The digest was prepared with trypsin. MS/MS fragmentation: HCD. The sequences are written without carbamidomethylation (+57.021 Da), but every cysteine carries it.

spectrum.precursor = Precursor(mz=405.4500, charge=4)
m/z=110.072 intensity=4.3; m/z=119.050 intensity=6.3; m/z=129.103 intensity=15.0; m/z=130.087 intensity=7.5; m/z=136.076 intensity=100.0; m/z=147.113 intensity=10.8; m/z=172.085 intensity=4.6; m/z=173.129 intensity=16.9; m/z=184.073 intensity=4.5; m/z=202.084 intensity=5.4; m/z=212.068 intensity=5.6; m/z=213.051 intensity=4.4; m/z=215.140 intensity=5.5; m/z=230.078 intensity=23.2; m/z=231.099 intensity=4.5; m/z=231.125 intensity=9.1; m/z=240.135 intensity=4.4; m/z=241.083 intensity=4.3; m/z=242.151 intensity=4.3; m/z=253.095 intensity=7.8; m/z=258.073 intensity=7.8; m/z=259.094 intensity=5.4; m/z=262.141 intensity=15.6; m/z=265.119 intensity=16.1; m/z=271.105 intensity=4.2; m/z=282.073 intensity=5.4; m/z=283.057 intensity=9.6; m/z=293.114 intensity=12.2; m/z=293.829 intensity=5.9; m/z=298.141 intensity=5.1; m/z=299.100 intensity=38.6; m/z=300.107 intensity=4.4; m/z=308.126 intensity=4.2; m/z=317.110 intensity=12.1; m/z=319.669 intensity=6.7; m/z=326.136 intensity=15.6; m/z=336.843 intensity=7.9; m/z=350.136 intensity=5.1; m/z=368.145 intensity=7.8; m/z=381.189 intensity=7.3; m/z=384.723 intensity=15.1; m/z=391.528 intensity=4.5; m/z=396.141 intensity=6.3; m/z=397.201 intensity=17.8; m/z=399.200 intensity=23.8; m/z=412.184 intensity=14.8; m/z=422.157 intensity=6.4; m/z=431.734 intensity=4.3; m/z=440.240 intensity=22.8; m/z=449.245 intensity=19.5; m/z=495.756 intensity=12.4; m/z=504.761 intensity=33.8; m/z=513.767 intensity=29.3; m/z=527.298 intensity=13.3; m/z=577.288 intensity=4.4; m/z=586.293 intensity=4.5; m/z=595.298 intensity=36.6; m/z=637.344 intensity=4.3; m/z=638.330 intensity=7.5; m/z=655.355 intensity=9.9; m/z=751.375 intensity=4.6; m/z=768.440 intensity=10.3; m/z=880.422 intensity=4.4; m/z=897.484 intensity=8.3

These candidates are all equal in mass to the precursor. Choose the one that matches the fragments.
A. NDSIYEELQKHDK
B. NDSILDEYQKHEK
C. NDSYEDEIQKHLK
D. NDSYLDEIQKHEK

A
Totals of matched b and y ions: 14 for A, 5 for B, 3 for C and 4 for D.

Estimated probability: 99%
Peaks accounted for: immonium H at 110.072; y(1)-H2O at 129.103; y(1)-NH3 at 130.087; immonium Y at 136.076; y(1) at 147.113; a(2) at 202.084; b(2)-H2O at 212.068; b(2)-NH3 at 213.051; b(2) at 230.078; internal EE-CO at 231.099; internal EE-H2O at 241.083; internal LQ at 242.151; internal HD at 253.095; internal EE at 259.094; y(2) at 262.141; internal YE-CO at 265.119; internal YE at 293.114; b(3)-H2O at 299.100; b(3) at 317.110; y(5)-NH3++ at 319.669; y(3)-H2O at 381.189; y(6)++ at 384.723; y(9)+++ at 397.201; y(3) at 399.200; b(4)-H2O at 412.184; internal YEE at 422.157; y(7)-H2O++ at 440.240; y(7)++ at 449.245; y(8)-H2O++ at 504.761; y(8)++ at 513.767; y(4) at 527.298; y(9)-H2O++ at 586.293; y(9)++ at 595.298; y(5)-H2O at 637.344; y(5)-NH3 at 638.330; y(5) at 655.355; y(6) at 768.440; y(7) at 897.484